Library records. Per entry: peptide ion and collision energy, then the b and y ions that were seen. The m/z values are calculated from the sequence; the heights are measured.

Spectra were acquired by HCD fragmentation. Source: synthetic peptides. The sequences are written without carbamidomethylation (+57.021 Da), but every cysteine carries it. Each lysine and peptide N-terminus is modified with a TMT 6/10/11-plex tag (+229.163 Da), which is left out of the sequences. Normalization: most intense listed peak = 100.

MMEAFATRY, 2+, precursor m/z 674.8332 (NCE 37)
- 182.0812 6 = y1
- 338.1823 4 = y2
- 361.2107 37 = b1
- 492.2512 17 = b2
- 510.2671 7 = y4
- 584.2963 20 = b8^2
- 621.2938 56 = b3
- 657.3355 8 = y5
- 692.3309 100 = b4
- 728.3726 44 = y6
- 839.3993 76 = b5
- 857.4152 15 = y7
- 910.4364 50 = b6
- 988.4557 41 = y8
- 1011.4841 24 = b7

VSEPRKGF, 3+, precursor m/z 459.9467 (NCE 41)
- 166.0863 8 = y1
- 223.1077 3 = y2
- 329.2386 37 = b1
- 368.7370 3 = y4^2
- 399.7372 5 = b5^2
- 416.2707 66 = b2
- 417.2634 100 = y5^2
- 525.3007 7 = y7^2
- 545.3132 71 = b3
- 580.3656 28 = y3
- 642.3660 4 = b4
- 798.4671 6 = b5
- 833.5195 2 = y5
- 1049.5941 5 = y7

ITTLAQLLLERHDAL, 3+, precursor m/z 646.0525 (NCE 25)
- 540.3140 50 = y9^2
- 658.4337 50 = b4
- 729.4708 50 = b5
- 740.3686 50 = y6
- 809.9957 50 = b12^2
- 853.4526 100 = y7
- 857.5294 100 = b6
- 966.5367 100 = y8

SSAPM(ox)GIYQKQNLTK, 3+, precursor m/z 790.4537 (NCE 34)
- 317.2022 38 = b1
- 376.2757 50 = y1
- 404.2343 38 = b2
- 475.2714 100 = b3
- 477.3234 38 = y2
- 590.4075 12 = y3
- 595.3871 25 = y6^2
- 659.4164 25 = y7^2
- 704.4504 25 = y4
- 740.9481 38 = y8^2
- 826.0008 25 = y10^2
- 832.5090 25 = y5
- 948.0449 12 = y12^2

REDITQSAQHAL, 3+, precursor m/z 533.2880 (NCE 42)
- 132.1019 14 = y1
- 193.6393 3 = b1^2
- 203.1390 8 = y2
- 258.1606 4 = b2^2
- 315.6741 74 = b3^2
- 340.1979 11 = y3
- 372.2161 9 = b4^2
- 386.2713 4 = b1
- 422.7399 18 = b5^2
- 486.7692 51 = b6^2
- 530.2852 100 = b7^2
- 539.2936 3 = y5
- 565.8038 71 = b8^2
- 629.8331 75 = b9^2
- 630.3409 61 = b3
- 743.4249 3 = b4
- 844.4726 6 = b5
- 972.5312 5 = b6
- 1059.5632 7 = b7
- 1130.6003 15 = b8
- 1258.6589 3 = b9

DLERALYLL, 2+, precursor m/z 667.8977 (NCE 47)
- 132.1019 12 = y1
- 245.1860 20 = y2
- 345.1971 100 = b1
- 372.2161 98 = b4^2
- 407.7346 27 = b5^2
- 458.2812 100 = b2
- 464.2767 22 = b6^2
- 545.8083 14 = b7^2
- 587.3238 90 = b3
- 743.4249 14 = b4
- 748.4716 20 = y6
- 814.4620 6 = b5
- 877.5142 35 = y7
- 927.5461 8 = b6
- 990.5983 45 = y8